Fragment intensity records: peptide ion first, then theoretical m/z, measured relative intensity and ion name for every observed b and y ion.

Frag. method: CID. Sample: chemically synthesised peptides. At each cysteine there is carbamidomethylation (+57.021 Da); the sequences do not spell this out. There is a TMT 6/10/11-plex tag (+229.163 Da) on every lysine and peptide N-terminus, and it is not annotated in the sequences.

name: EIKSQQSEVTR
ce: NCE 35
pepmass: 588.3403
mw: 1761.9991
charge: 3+
mz: [175.119,359.213,360.188,375.235,415.281,424.217,458.797,467.733,472.297,504.278,522.826,630.372,646.362,694.893,702.904,719.368,744.427,794.951,829.555,847.427,934.459]
i: [108,243,54,270,216,27,162,27,108,54,405,270,243,999,324,135,459,702,27,54,135]
assignment: ["y1","b1","y6 2+","y3","b3 2+","y7 2+","b4 2+","y8 2+","b2","y4","b5 2+","b7 2+","y9 2+","b8 2+","y10 2+","y6","b9 2+","b10 2+","b3","y7","y8"]

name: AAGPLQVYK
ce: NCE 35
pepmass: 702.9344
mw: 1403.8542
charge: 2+
mz: [301.207,372.244,376.276,383.737,429.266,488.805,517.316,526.319,539.339,552.834,638.407,639.403,766.466,767.461,866.530,879.550,976.603,1029.593,1033.624,1104.661]
i: [500,539,500,30,490,30,20,70,999,10,949,509,350,759,539,70,559,420,859,719]
assignment: ["b1","b2","y1","y4 2+","b3","y6 2+","y7 2+","b4","y2","y8 2+","y3","b5","y4","b6","b7","y5","y6","b8","y7","y8"]

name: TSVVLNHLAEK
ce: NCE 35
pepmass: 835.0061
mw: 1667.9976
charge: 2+
mz: [331.218,376.276,418.250,470.774,490.790,505.318,517.318,527.316,547.332,576.355,582.851,616.387,626.385,647.372,669.901,689.440,729.471,843.514,940.541,980.573,1053.625,1093.657,1152.694,1164.694,1251.762,1293.736,1338.794]
i: [160,649,330,40,60,390,719,10,50,959,60,999,40,60,80,739,779,430,859,589,799,500,599,300,130,390,260]
assignment: ["b1","y1","b2","y6 2+","b7 2+","y2","b3","y7 2+","b8 2+","y3","b9 2+","b4","y9 2+","b10 2+","y10 2+","y4","b5","b6","y6","b7","y7","b8","y8","b9","y9","b10","y10"]

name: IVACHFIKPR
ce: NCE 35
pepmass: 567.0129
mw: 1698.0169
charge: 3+
mz: [175.119,272.172,315.218,343.254,371.760,405.728,442.323,445.295,479.263,513.360,535.805,593.839,629.430,673.390,678.892,714.434,742.514,762.960,810.449,889.582,957.518,1026.641,1070.602,1186.672,1257.709]
i: [60,180,140,130,40,490,220,130,370,460,160,140,599,599,999,759,440,190,130,250,60,70,30,20,20]
assignment: ["y1","y2","y3 2+","b1","y4 2+","b5 2+","b2","y5 2+","b6 2+","b3","b7 2+","y7 2+","y3","b4","y9 2+","b8 2+","y4","b9 2+","b5","y5","b6","y6","b7","y7","y8"]

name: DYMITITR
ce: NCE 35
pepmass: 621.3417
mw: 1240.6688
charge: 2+
mz: [175.119,276.167,345.197,389.251,490.298,508.260,603.382,639.301,734.423,752.385,853.433,897.486,966.517,1067.564]
i: [40,60,659,60,210,320,270,799,350,819,989,999,350,350]
assignment: ["y1","y2","b1","y3","y4","b2","y5","b3","y6","b4","b5","y7","b6","b7"]

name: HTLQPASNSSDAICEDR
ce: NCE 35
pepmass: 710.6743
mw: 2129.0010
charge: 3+
mz: [234.642,290.146,291.184,346.655,355.213,367.229,382.174,403.740,419.188,439.258,468.277,482.774,483.203,526.719,539.796,579.219,581.361,583.312,583.741,626.828,662.775,684.341,692.303,719.860,763.340,775.331,776.402,856.417,877.509,878.367,882.397,920.938,964.541,965.399,978.452,1052.431,1078.584,1165.616,1166.474,1253.506,1324.543,1421.596]
i: [10,100,40,60,579,210,40,170,130,539,230,120,70,50,180,999,799,460,330,200,30,719,549,679,460,220,929,190,200,519,10,180,110,649,140,370,40,10,210,340,40,180]
assignment: ["b2 2+","y2","b3 2+","y5 2+","b4 2+","b1","y6 2+","b5 2+","y3","b6 2+","b2","b7 2+","y8 2+","y9 2+","b8 2+","y4","b3","b9 2+","y10 2+","b10 2+","y12 2+","b11 2+","y5","b12 2+","y6","y14 2+","b13 2+","b14 2+","b6","y7","y16 2+","b15 2+","b7","y8","b16 2+","y9","b8","b9","y10","y11","y12","y13"]